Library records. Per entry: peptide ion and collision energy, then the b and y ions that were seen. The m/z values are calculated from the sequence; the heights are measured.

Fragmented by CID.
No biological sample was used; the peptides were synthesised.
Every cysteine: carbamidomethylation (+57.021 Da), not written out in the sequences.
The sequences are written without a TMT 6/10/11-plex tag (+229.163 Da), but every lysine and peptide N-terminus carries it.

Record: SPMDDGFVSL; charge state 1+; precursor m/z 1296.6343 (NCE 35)
545.295 = 60 = b3
660.322 = 669 = b4
775.349 = 989 = b5
832.371 = 120 = b6
979.439 = 719 = b7
980.439 = 370 = y9
1078.508 = 999 = b8
1165.540 = 410 = b9

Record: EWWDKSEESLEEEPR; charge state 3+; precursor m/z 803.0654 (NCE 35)
272.172 = 200 = y2
359.213 = 50 = b1
386.695 = 20 = y6^2+
401.214 = 30 = y3
430.211 = 10 = y7^2+
530.257 = 70 = y4
545.292 = 40 = b2
602.332 = 30 = b5^2+
602.770 = 20 = y10^2+
645.848 = 50 = b6^2+
659.299 = 20 = y5
710.369 = 100 = b7^2+
731.371 = 40 = b3
772.384 = 140 = y6
774.890 = 230 = b8^2+
781.399 = 619 = y11^2+
818.406 = 40 = b9^2+
838.912 = 30 = y12^2+
846.398 = 280 = b4
859.416 = 60 = y7
874.948 = 60 = b10^2+
931.952 = 30 = y13^2+
939.470 = 250 = b11^2+
988.458 = 30 = y8
1003.991 = 330 = b12^2+
1024.992 = 160 = y14^2+
1068.512 = 999 = b13^2+
1117.039 = 60 = b14^2+
1117.501 = 60 = y9
1204.533 = 30 = y10
1290.688 = 40 = b6

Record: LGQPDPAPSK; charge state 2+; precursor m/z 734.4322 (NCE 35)
343.254 = 120 = b1
376.276 = 110 = y1
400.276 = 140 = b2
463.308 = 30 = y2
528.334 = 699 = b3
560.361 = 999 = y3
625.387 = 30 = b4
631.398 = 60 = y4
728.450 = 749 = y5
740.414 = 979 = b5
843.477 = 20 = y6
908.504 = 150 = b7
940.530 = 360 = y7
1092.589 = 20 = b9
1125.610 = 90 = y9

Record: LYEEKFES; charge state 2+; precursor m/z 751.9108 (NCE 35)
343.254 = 320 = b1
506.318 = 150 = b2
561.334 = 500 = b5^2+
634.868 = 120 = b6^2+
635.360 = 999 = b3
739.419 = 210 = y4
764.403 = 190 = b4
868.461 = 180 = y5
997.504 = 110 = y6
1160.567 = 160 = y7

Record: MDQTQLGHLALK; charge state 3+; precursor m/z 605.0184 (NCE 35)
280.702 = 40 = y3^2+
361.211 = 20 = b1
376.276 = 310 = y1
405.774 = 80 = y5^2+
434.284 = 60 = y6^2+
476.238 = 130 = b2
489.360 = 450 = y2
490.826 = 120 = y7^2+
554.856 = 10 = y8^2+
560.397 = 999 = y3
570.787 = 999 = b8^2+
627.329 = 549 = b9^2+
662.848 = 559 = b10^2+
669.409 = 70 = y10^2+
673.481 = 500 = y4
705.344 = 60 = b4
719.390 = 150 = b11^2+
726.922 = 20 = y11^2+
810.540 = 60 = y5
833.402 = 170 = b5
867.561 = 90 = y6
946.487 = 170 = b6
980.645 = 30 = y7
1003.508 = 350 = b7

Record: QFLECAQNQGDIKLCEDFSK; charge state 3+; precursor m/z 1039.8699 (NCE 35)
358.229 = 71 = b1
376.276 = 119 = y1
463.308 = 71 = y2
505.297 = 95 = b2
610.376 = 476 = y3
618.381 = 95 = b3
725.403 = 119 = y4
742.913 = 190 = y8^2+
747.424 = 238 = b4
799.455 = 999 = y9^2+
854.446 = 95 = y5
856.968 = 48 = y10^2+
885.479 = 143 = y11^2+
907.455 = 119 = b5
949.508 = 95 = y12^2+
978.492 = 143 = b6
996.025 = 357 = b13^2+
1006.530 = 452 = y13^2+
1014.476 = 214 = y6
1052.567 = 71 = b14^2+
1070.559 = 71 = y14^2+
1106.078 = 71 = y15^2+
1106.550 = 238 = b7
1127.560 = 166 = y7
1132.582 = 71 = b15^2+
1186.093 = 285 = y16^2+
1197.103 = 143 = b16^2+
1220.593 = 95 = b8
1250.614 = 238 = y17^2+
1254.617 = 833 = b17^2+
1307.156 = 166 = y18^2+
1328.151 = 48 = b18^2+
1348.652 = 95 = b9
1371.667 = 95 = b19^2+
1380.691 = 238 = y19^2+
1405.673 = 24 = b10
1484.818 = 71 = y8
1520.700 = 404 = b11
1597.902 = 48 = y9
1633.784 = 71 = b12
1769.951 = 48 = y11

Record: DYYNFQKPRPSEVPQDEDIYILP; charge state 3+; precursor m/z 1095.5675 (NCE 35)
927.999 = 999 = b11^2+
1042.054 = 166 = b13^2+
1212.123 = 277 = b16^2+
1334.158 = 55 = b18^2+
1390.700 = 222 = b19^2+
1472.232 = 111 = b20^2+
1528.774 = 333 = b21^2+
1585.316 = 111 = b22^2+

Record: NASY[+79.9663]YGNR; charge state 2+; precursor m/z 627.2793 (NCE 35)
175.119 = 10 = y1
255.127 = 100 = y4^2+
289.162 = 220 = y2
344.213 = 480 = b1
346.183 = 150 = y3
376.642 = 260 = y5^2+
415.250 = 470 = b2
455.676 = 70 = y7^2+
502.282 = 230 = b3
509.247 = 240 = y4
745.312 = 390 = b4
752.276 = 150 = y5
839.308 = 430 = y6
908.375 = 410 = b5
910.345 = 549 = y7
965.397 = 599 = b6
1079.440 = 999 = b7

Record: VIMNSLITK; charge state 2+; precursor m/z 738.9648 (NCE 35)
329.239 = 689 = b1
376.276 = 400 = y1
442.323 = 639 = b2
477.323 = 799 = y2
573.363 = 480 = b3
574.849 = 90 = y8^2+
590.407 = 619 = y3
687.406 = 330 = b4
703.492 = 310 = y4
774.438 = 340 = b5
790.524 = 440 = y5
887.522 = 579 = b6
904.567 = 609 = y6
1000.606 = 589 = b7
1035.607 = 829 = y7
1101.654 = 240 = b8
1148.691 = 999 = y8

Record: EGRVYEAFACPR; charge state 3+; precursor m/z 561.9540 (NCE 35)
175.119 = 57 = y1
272.172 = 170 = y2
286.671 = 339 = b3^2+
336.206 = 57 = b4^2+
359.213 = 264 = b1
361.176 = 38 = y6^2+
416.234 = 113 = b2
417.737 = 358 = b5^2+
425.697 = 75 = y7^2+
432.202 = 151 = y3
482.258 = 999 = b6^2+
503.239 = 452 = y4
507.229 = 57 = y8^2+
517.777 = 339 = b7^2+
572.335 = 19 = b3
591.311 = 434 = b8^2+
626.830 = 923 = b9^2+
634.814 = 38 = y10^2+
650.308 = 471 = y5
663.325 = 905 = y11^2+
671.404 = 75 = b4
706.845 = 999 = b10^2+
721.345 = 961 = y6
755.372 = 302 = b11^2+
834.467 = 38 = b5
850.388 = 264 = y7
963.510 = 38 = b6
1013.451 = 132 = y8
1112.519 = 113 = y9
1181.615 = 38 = b8
1252.652 = 38 = b9

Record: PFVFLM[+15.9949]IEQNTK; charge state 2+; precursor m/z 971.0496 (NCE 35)
376.276 = 260 = y1
474.291 = 519 = b2
477.323 = 230 = y2
554.797 = 10 = y7^2+
573.360 = 979 = b3
591.366 = 250 = y3
684.873 = 20 = y9^2+
719.425 = 579 = y4
720.428 = 979 = b4
807.942 = 20 = y11^2+
833.512 = 999 = b5
848.468 = 669 = y5
961.552 = 330 = y6
980.548 = 200 = b6
1093.632 = 260 = b7
1108.587 = 290 = y7
1221.671 = 310 = y8
1222.674 = 390 = b8
1350.733 = 140 = b9
1368.740 = 490 = y9
1464.776 = 70 = b10
1467.808 = 110 = y10
1565.823 = 70 = b11
1614.876 = 30 = y11